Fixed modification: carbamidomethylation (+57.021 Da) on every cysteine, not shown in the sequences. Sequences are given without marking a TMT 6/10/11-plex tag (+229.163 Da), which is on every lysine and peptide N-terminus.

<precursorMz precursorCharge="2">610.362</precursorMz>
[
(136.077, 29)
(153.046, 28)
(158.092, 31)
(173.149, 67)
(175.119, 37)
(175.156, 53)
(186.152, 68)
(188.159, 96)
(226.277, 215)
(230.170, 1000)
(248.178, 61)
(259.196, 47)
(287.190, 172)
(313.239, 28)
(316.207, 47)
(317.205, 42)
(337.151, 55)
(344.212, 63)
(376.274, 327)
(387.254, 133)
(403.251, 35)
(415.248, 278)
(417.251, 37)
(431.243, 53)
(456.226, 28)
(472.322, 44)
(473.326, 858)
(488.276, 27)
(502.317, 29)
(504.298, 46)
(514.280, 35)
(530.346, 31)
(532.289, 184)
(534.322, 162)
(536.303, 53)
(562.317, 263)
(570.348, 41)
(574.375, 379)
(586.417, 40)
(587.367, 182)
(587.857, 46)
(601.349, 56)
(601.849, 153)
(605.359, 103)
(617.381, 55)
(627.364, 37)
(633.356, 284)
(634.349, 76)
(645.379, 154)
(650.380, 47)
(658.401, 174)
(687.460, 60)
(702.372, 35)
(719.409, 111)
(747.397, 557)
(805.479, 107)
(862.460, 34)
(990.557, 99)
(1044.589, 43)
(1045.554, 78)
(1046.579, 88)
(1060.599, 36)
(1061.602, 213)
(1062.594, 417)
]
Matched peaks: tag ion 230.17 | y2 473.33 | b5 747.40 | y1 376.27 | b4 633.36 | b2 415.25 | b3 562.32 | y3 587.37 | y4 658.40 | b1 287.19 | a3 534.32 | parent-NH3^2 601.85 | a2 387.25 | y5 805.48 | a4 605.36 | parent-H2O^2 601.35 | a1 259.20 | y3-NH3 570.35
Call: GQFANPK (0.99)
Modified residues: only the fixed ones; Chemical formula: C50[13C]8H92N12[15N]2O14; Calculated mass: 1218.7127 Da; Bonds covered: 6 of 6; Protein's organism: Homo sapiens; Measured neutral mass: 1218.709 Da

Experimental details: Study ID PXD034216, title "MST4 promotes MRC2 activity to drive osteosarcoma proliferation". The biological material was derived from Homo sapiens. Recorded for this sample: strain: SaOS-2; material: osteosarcoma cells; tmt mix: MST4 overexpression and empty vector control, three replicates each. Peptides were produced with trypsin as the protease. MS instrument: Orbitrap Fusion | fragmentation: HCD.